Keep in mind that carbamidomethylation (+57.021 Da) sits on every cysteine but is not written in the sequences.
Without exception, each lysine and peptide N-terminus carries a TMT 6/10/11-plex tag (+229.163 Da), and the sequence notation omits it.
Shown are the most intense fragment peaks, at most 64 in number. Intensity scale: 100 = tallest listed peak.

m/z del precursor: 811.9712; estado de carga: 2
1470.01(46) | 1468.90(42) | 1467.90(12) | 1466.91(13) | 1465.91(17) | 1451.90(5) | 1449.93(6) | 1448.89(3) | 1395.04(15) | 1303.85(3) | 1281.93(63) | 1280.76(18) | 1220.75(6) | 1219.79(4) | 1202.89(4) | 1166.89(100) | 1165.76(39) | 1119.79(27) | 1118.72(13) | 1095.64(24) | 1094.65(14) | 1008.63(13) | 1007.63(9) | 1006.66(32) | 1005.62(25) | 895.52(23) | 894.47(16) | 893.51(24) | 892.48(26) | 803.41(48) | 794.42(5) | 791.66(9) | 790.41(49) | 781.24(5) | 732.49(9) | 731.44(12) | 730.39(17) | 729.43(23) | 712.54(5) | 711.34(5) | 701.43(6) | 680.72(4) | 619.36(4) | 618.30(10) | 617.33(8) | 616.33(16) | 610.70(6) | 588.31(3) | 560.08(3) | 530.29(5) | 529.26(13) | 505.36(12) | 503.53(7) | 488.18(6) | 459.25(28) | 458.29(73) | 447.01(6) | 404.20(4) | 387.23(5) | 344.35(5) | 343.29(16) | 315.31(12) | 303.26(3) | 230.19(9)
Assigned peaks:
303.26  y3
404.20  y4
505.36  y5
618.30  y6
731.44  y7
1007.63  y9
1094.65  y10
1165.76  y11
1280.76  y12
343.29  b1
458.29  b2
529.26  b3
616.33  b4
729.43  b5
892.48  b6
1005.62  b7
1118.72  b8
1219.79  b9
1448.89  b12
387.23  y4-17
488.18  y5-17
711.34  b5-18
315.31  a1
588.31  a4
701.43  a5
803.41  precursor-18^2
459.25  b2 M+1
530.29  b3 M+1
617.33  b4 M+1
619.36  y6 M+1
Rank 1: IDASLYLITTGAR (0.99)
PTMs: only the fixed ones | Elemental formula: C70[13C]4H124N17[15N]O22 | Calculated mass: 1621.9242 Da | Error: +2.2 ppm | Share of listed intensity explained: 42% | Bonds covered: 11 of 12 | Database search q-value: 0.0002 | Species: Paratrimastix pyriformis

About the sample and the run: Sample: Paratrimastix pyriformis. Conditions of this sample: material: cells; tmt channels: differential centrifugation subcellular fractions (LOPIT). Cleaved with trypsin. These are CID spectra acquired on Orbitrap Fusion. Fragment m/z values are accurate only to about 0.5.